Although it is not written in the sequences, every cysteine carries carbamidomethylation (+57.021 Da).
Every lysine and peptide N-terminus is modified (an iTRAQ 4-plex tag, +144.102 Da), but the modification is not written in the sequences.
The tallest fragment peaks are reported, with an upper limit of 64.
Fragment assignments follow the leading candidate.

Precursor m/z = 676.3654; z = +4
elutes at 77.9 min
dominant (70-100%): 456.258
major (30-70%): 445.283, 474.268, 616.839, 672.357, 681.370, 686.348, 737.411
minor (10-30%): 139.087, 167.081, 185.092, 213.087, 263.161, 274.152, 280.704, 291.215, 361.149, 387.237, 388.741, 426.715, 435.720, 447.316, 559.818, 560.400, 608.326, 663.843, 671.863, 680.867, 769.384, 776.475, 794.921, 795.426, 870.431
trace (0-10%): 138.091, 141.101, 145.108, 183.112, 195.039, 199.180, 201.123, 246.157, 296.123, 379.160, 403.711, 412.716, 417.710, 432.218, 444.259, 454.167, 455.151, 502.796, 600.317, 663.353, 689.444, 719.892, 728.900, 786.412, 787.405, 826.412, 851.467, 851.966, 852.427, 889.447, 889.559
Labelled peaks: 291.22 is y1, 447.32 is y2, 560.40 is y3, 280.70 is y3^2, 689.44 is y4, 776.48 is y5, 388.74 is y5^2, 889.56 is y6, 445.28 is y6^2, 502.80 is y7^2, 559.82 is y8^2, 616.84 is y9^2, 680.87 is y10^2, 737.41 is y11^2, 794.92 is y12^2, 851.47 is y13^2, 274.15 is b1, 387.24 is b2, 474.27 is b3, 686.35 is b5, 608.33 is y9-NH3^2, 672.36 is y10-NH3^2, 728.90 is y11-NH3^2, 786.41 is y12-NH3^2, 456.26 is b3-H2O, 769.38 is b6-H2O, 870.43 is b7-H2O, 246.16 is a1, 671.86 is parent-H2O^4, 167.08 is int. SP-H2O, 183.11 is int. IS-H2O, 185.09 is int. SP, 201.12 is int. IS, 213.09 is int. PD, 145.11 is intact tag, 681.37 is y10^2 isotope, 795.43 is y12^2 isotope, 851.97 is y13^2 isotope
Putative IDs:
#1 EISPDTTLLDLQNNDISELRK (secure, 99%)
Modifications: only the fixed ones
Chemical formula: C110[13C]6H196N30[15N]2O41
Calculated monoisotopic mass: 2701.4378 Da
Mass error: -2.0 ppm
Explained intensity: 82%
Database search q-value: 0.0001
Species: Homo sapiens
Neutral mass: 2701.432 Da

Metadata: Species of origin: Homo sapiens. Sample details: material: brain vessel tissue; groups in itraq mix: control and three intracranial aneurysm subgroups (pooled). The proteins had been digested by trypsin. For these measurements the instrument was LTQ Orbitrap and fragmentation was done by HCD.